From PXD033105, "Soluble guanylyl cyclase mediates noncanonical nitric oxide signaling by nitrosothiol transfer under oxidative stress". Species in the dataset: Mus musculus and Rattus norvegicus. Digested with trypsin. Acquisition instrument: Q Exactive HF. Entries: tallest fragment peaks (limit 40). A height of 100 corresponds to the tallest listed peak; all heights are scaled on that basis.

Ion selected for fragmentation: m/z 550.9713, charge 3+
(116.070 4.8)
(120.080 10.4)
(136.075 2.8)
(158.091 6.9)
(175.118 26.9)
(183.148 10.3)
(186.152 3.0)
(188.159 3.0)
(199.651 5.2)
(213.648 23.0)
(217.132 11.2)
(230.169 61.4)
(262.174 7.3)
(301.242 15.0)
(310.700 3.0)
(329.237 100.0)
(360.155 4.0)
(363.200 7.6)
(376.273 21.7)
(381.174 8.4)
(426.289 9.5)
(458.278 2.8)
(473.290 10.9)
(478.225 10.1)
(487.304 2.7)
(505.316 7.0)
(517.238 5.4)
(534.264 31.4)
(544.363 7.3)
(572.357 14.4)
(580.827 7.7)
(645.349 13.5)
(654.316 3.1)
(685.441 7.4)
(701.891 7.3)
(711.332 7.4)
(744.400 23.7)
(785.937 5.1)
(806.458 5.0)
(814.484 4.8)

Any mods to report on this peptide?
Affirmative: a TMT 6/10/11-plex tag on the N-terminus.

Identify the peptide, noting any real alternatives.
(+229.16)-VPPPADTPLPFDR
ID confidence: confident, 99%

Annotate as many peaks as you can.
120.080  imm. F
158.091  y1-NH3
175.118  y1
230.169  intact tag
301.242  a1
329.237  b1
360.155  internal PFD
363.200  internal PPPA
381.174  internal PPAD
426.289  b2
478.225  internal PPPAD
517.238  y4-NH3
534.264  y4
744.400  y6
806.458  b6